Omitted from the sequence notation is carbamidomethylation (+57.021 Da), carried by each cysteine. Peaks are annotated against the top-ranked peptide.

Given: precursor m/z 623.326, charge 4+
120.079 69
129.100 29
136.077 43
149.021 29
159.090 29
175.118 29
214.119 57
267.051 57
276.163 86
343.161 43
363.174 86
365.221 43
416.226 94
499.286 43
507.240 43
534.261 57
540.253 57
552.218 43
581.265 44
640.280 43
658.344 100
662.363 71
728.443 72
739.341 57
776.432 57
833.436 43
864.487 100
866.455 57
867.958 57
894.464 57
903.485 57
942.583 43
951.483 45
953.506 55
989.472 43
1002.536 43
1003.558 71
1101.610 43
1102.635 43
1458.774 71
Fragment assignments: 175.118 y1, 276.163 y2, 534.261 y4, 903.485 y7, 1101.610 y9, 1458.774 y12, 867.958 y14++, 214.119 b2, 343.161 b3, 581.265 b10++, 499.286 int QIKE, 120.079 imm. F
Likeliest peptide: VNEGEKVFEEEVVVQIKEETR
Assignment confidence: near certain
Modified residues: none; Molecular formula: C108H176N28O39; Calculated mass: 2489.2649 Da; Share of listed intensity explained: 30%; Bonds covered: 10 of 20; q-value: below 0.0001; Order not fixed by the main ion series: V1-N2, G4-V7, F8-E9, E11-V12, Q15-K17

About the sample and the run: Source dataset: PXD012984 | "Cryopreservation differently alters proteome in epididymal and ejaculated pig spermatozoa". Organism(s): Sus scrofa domesticus. Sample conditions: material: spermatozoa. Proteins were cut into peptides with trypsin. Acquisition was done on TripleTOF 5600.